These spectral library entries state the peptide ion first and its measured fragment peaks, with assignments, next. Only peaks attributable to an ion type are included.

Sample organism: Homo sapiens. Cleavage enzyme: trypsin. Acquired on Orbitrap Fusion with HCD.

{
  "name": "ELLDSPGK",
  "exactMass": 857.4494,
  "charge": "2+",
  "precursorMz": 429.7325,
  "msms": [[129.102, 125, "y1-H2O"], [130.086, 76, "y1-NH3"], [147.113, 132, "y1"], [155.082, 28, "internal-PG"], [186.123, 69, "y2-H2O"], [201.123, 94, "internal-LD-CO"], [204.134, 254, "y2"], [215.139, 617, "a2"], [225.123, 130, "b2-H2O"], [229.118, 183, "internal-LD"], [243.134, 111, "b2"], [283.176, 86, "y3-H2O"], [299.664, 34, "y6-H2O++"], [301.187, 918, "y3"], [308.668, 291, "y6++"], [316.150, 27, "internal-LDS"], [338.207, 91, "b3-H2O"], [370.209, 124, "y4-H2O"], [388.218, 869, "y4"], [453.233, 39, "b4-H2O"], [485.235, 260, "y5-H2O"], [486.218, 24, "y5-NH3"], [503.246, 999, "y5"], [540.265, 74, "b5-H2O"], [598.320, 69, "y6-H2O"], [616.329, 553, "y6"]]
}
Posterior probability: 99%

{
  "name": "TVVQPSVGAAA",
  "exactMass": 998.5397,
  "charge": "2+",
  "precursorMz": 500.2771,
  "msms": [[129.102, 275, "internal-VG-CO"], [143.082, 37, "y2-H2O"], [157.097, 37, "internal-VG"], [161.092, 943, "y2"], [173.129, 999, "a2"], [200.103, 84, "internal-GAA"], [201.124, 661, "b2"], [228.134, 410, "internal-VQ"], [266.150, 124, "internal-PSV-H2O"], [284.160, 42, "internal-PSV"], [289.151, 42, "y4"], [300.192, 205, "b3"], [327.203, 40, "internal-VVQ"], [341.183, 118, "internal-PSVG"], [412.220, 131, "internal-VQPS"], [428.250, 217, "b4"], [483.257, 366, "internal-PSVGAA"], [554.294, 37, "y7-H2O"], [572.304, 312, "y7"], [594.327, 170, "b6-H2O"], [612.336, 141, "b6"], [693.393, 101, "b7-H2O"], [750.416, 130, "b8-H2O"], [768.426, 403, "b8"], [821.452, 163, "b9-H2O"], [839.463, 376, "b9"]]
}
Posterior probability: 99%

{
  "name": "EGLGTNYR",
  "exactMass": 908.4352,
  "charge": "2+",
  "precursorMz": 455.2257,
  "msms": [[136.075, 20, "immonium Y"], [143.118, 83, "internal-GL-CO"], [158.092, 29, "y1-NH3"], [159.076, 56, "a2"], [169.061, 213, "b2-H2O"], [171.113, 16, "internal-GL"], [175.119, 216, "y1"], [187.071, 107, "b2"], [268.134, 28, "y4-H2O++"], [282.145, 117, "b3-H2O"], [296.645, 327, "y5-H2O++"], [305.650, 22, "y5++"], [321.156, 59, "y2-NH3"], [338.182, 229, "y2"], [339.166, 61, "b4-H2O"], [353.187, 160, "y6-H2O++"], [362.192, 49, "y6++"], [435.198, 78, "y3-NH3"], [440.214, 27, "b5-H2O"], [446.219, 22, "p-H2O++"], [452.225, 407, "y3"], [535.262, 19, "y4-H2O"], [536.245, 52, "y4-NH3"], [553.273, 318, "y4"], [592.284, 301, "y5-H2O"], [593.267, 66, "y5-NH3"], [610.294, 999, "y5"], [723.377, 122, "y6"], [780.400, 52, "y7"]]
}
Posterior probability: 99%

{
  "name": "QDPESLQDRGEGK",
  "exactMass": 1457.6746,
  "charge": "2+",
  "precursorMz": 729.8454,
  "msms": [[129.102, 23, "y1-H2O"], [147.113, 13, "y1"], [186.123, 15, "y2-H2O"], [199.107, 26, "internal-PE-CO"], [204.134, 71, "y2"], [216.097, 14, "a2"], [226.082, 68, "b2-H2O"], [227.066, 29, "b2-NH3"], [227.102, 51, "internal-PE"], [244.092, 49, "b2"], [296.123, 22, "internal-PES-H2O"], [314.134, 21, "internal-PES"], [324.118, 20, "b3-NH3"], [390.197, 14, "y4"], [452.175, 15, "b4-H2O"], [453.160, 14, "b4-NH3"], [495.253, 51, "y9++"], [540.194, 10, "b5-NH3"], [546.298, 77, "y5"], [559.773, 16, "y10++"], [599.296, 51, "y11-H2O++"], [608.301, 859, "y11++"], [652.294, 11, "b6-H2O"], [656.790, 30, "b12++"], [661.325, 42, "y6"], [665.815, 24, "y12++"], [670.303, 23, "b6"], [720.838, 405, "p-H2O++"], [721.331, 999, "p-NH3++"], [771.373, 13, "y7-H2O"], [772.355, 11, "y7-NH3"], [789.383, 61, "y7"], [902.467, 41, "y8"], [913.386, 10, "b8"], [971.488, 17, "y9-H2O"], [989.499, 106, "y9"], [1069.488, 12, "b9"], [1118.539, 24, "y10"], [1215.594, 126, "y11"], [1238.523, 19, "b11-NH3"], [1255.556, 18, "b11"]]
}
Posterior probability: 99%

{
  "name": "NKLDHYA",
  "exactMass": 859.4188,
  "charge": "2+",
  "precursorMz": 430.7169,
  "msms": [[136.076, 999, "immonium Y"], [226.118, 158, "b2-NH3"], [243.145, 129, "b2"], [253.118, 213, "y2"], [304.661, 59, "b5++"], [356.228, 46, "b3"], [366.177, 65, "internal-LDH"], [373.694, 142, "y6++"], [390.176, 60, "y3"], [422.203, 217, "p-NH3++"], [454.229, 61, "b4-NH3"], [505.204, 111, "y4"], [529.242, 69, "internal-LDHY"], [591.287, 125, "b5-NH3"], [608.315, 397, "b5"], [618.288, 227, "y5"], [746.379, 969, "y6"]]
}
Posterior probability: 95%

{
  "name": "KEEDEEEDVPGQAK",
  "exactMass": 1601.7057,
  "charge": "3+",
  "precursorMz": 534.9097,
  "msms": [[129.102, 67, "y1-H2O"], [147.112, 25, "y1"], [155.081, 11, "internal-PG"], [218.149, 23, "y2"], [227.066, 43, "internal-ED-H2O"], [240.134, 31, "b2-H2O"], [241.081, 39, "internal-EE-H2O"], [245.076, 44, "internal-ED"], [250.644, 374, "y5++"], [259.092, 27, "internal-EE"], [283.139, 149, "internal-PGQ"], [300.178, 11, "y6++"], [328.198, 20, "y3-H2O"], [329.181, 48, "y3-NH3"], [346.207, 20, "y3"], [354.176, 101, "internal-PGQA"], [356.108, 28, "internal-EED-H2O"], [369.176, 23, "b3-H2O"], [374.118, 30, "internal-EED"], [387.186, 43, "b3"], [403.229, 107, "y4"], [483.254, 22, "y5-NH3"], [500.281, 999, "y5"], [502.213, 61, "b4"], [502.687, 26, "b8++"], [503.161, 21, "internal-EEDE"], [599.350, 51, "y6"], [613.246, 35, "b5-H2O"], [631.255, 86, "b5"], [714.377, 77, "y7"], [742.288, 29, "b6-H2O"], [760.298, 117, "b6"], [843.417, 28, "y8"], [871.329, 18, "b7-H2O"], [889.340, 45, "b7"], [986.354, 36, "b8-H2O"], [1004.367, 367, "b8"], [1103.434, 39, "b9"]]
}
Posterior probability: 99%